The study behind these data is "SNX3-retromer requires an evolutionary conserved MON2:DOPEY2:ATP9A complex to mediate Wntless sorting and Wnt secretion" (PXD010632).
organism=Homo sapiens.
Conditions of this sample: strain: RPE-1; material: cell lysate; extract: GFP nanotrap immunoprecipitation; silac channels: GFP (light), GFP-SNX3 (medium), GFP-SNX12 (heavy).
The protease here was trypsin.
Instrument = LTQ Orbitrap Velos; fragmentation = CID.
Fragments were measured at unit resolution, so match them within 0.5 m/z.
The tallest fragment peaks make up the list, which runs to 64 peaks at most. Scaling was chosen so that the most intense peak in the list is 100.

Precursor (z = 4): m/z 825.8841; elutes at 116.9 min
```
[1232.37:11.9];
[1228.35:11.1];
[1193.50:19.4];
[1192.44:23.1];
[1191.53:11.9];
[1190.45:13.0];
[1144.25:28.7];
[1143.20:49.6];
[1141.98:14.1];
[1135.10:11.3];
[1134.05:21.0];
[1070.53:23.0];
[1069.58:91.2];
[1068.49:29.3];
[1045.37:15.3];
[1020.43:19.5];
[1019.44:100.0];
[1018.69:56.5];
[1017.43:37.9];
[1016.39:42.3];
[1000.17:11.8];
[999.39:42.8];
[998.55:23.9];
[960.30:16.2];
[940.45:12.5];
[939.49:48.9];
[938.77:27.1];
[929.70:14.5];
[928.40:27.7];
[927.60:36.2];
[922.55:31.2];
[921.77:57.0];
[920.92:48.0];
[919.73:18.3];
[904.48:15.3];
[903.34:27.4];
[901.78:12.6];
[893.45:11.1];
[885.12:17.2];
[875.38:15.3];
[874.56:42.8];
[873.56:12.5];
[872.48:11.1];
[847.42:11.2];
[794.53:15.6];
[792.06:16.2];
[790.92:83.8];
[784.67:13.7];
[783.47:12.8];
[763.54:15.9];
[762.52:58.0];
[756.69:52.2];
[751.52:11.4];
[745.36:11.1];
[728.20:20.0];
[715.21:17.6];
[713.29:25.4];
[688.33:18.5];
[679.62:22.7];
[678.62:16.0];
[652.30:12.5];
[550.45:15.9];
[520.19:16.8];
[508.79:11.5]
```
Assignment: QNYNPQTGIFTC(cam)EVPGVYYFAYHVHC(cam)K(+8)
Conf.: 0.99
Chemical formula: C145[13C]6H210N36[15N]2O42S2
Theoretical neutral mass: 3299.5048 Da
Precursor error: +0.7 ppm
Observed mass: 3299.507 Da
Annotation: 1019.44 y16++ | 1069.58 y8 or y17++ | 762.52 y18+++ | 1143.20 y18++ | 874.56 y14++ | 1016.39 b9 | 903.34 b8 | 998.55 b9-H2O | 688.33 y5 | 520.19 b4 | 904.48 b8 iso1 | 1228.35 y20++ | 745.36 b6